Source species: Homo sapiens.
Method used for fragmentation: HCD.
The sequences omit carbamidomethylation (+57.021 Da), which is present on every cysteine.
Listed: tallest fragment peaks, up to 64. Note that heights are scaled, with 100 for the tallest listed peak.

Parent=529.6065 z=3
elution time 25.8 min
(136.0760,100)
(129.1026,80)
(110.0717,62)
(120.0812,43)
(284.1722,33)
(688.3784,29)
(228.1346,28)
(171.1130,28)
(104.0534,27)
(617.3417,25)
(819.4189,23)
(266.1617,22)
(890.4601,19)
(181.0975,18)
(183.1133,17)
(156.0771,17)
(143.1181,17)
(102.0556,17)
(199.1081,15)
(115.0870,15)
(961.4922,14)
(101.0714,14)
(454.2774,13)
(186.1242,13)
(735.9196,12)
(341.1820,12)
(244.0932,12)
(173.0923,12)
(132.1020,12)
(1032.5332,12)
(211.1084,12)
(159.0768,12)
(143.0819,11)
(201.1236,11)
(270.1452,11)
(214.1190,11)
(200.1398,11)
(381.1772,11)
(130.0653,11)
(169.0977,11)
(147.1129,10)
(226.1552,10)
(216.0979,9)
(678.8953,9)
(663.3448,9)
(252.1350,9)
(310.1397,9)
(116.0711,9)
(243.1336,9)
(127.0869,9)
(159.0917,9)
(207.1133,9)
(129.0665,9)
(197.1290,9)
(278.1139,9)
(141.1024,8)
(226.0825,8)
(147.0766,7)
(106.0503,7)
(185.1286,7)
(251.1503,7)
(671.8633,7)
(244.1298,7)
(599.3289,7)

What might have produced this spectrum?
INEPTAAAMAYGLHK [very high]

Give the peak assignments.
- imm. Y, 136.0760
- y1-H2O+, 129.1026
- imm. H, 110.0717
- y2+, 284.1722
- y6+, 688.3784
- b2+, 228.1346
- imm. M, 104.0534
- y5+, 617.3417
- y7+, 819.4189
- y2-H2O+, 266.1617
- y8+, 890.4601
- imm. E, 102.0556
- y9+, 961.4922
- y4+, 454.2774
- internal PTAA, 341.1820
- y10+, 1032.5332
- b2-NH3+, 211.1084
- internal PTA, 270.1452
- internal AAA, 214.1190
- a2+, 200.1398
- y1+, 147.1129
- internal PTA-H2O, 252.1350
- internal TAA, 244.1298

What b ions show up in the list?
b2.